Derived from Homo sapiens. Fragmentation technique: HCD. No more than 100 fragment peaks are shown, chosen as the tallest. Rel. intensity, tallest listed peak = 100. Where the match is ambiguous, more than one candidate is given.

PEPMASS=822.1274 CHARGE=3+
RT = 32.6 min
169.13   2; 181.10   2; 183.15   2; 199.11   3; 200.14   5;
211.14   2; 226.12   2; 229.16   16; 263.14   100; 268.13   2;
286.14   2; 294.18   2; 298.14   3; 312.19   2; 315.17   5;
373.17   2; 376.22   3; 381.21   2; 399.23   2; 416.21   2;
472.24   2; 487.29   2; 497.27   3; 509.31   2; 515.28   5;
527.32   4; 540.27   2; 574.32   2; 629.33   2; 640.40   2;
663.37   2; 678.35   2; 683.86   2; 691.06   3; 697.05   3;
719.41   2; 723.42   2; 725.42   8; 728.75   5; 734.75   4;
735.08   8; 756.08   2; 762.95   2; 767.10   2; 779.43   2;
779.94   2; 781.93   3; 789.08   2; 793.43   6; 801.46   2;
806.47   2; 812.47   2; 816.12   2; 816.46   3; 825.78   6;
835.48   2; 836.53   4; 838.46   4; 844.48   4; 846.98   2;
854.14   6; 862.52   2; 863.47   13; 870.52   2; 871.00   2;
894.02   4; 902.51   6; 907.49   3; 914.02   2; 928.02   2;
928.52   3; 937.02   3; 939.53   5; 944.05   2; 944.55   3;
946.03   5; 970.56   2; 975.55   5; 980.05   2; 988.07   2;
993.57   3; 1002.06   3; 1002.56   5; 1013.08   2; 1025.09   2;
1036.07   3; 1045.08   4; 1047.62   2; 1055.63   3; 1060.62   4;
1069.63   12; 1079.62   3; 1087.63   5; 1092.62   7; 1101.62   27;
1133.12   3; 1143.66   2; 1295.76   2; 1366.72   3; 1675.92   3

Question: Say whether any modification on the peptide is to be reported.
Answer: Yes, the peptide bears oxidation on M12.

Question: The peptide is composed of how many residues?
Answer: It contains 22 residues.

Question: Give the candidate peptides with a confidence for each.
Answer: AKDTVYTKGRVM(ox)PVLKSPTIPF [99%]

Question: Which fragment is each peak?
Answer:
internal PT-H2O: 181.10
internal IP-CO: 183.15
internal PT: 199.11
b2+: 200.14
internal IP: 211.14
y2+: 263.14
internal SPT-H2O: 268.13
internal SPT: 286.14
internal PTI-H2O: 294.18
b3-NH3+: 298.14
internal PTI: 312.19
b3+: 315.17
y3+: 376.22
internal SPTI: 399.23
b4+: 416.21
a5+: 487.29
b5-H2O+: 497.27
b5+: 515.28
y5+: 574.32
b6+: 678.35
b12++: 683.86
b14++: 781.93
precursor-H2O+++: 816.12
precursor-NH3+++: 816.46
b15++: 838.46
y16++: 894.02
b16++: 902.51
b8+: 907.49
b17-H2O++: 937.02
b17++: 946.03
y17++: 975.55
y18++: 1025.09
b19-H2O++: 1036.07
b19++: 1045.08
b20-H2O++: 1092.62
b20++: 1101.62
y20++: 1133.12
b12+: 1366.72
b15+: 1675.92

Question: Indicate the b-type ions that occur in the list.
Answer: b2, b3, b4, b5, b6, b8, b12, b14, b15, b16, b17, b19 and b20.

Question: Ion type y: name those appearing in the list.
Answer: y2, y3, y5, y16, y17, y18 and y20.

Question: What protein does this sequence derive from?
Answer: Beta-casein (CSN2, P05814), residues 104 to 125.

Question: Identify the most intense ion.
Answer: The peak at m/z 263.14 is y2+: the last 2 residues (PF), charge 1+.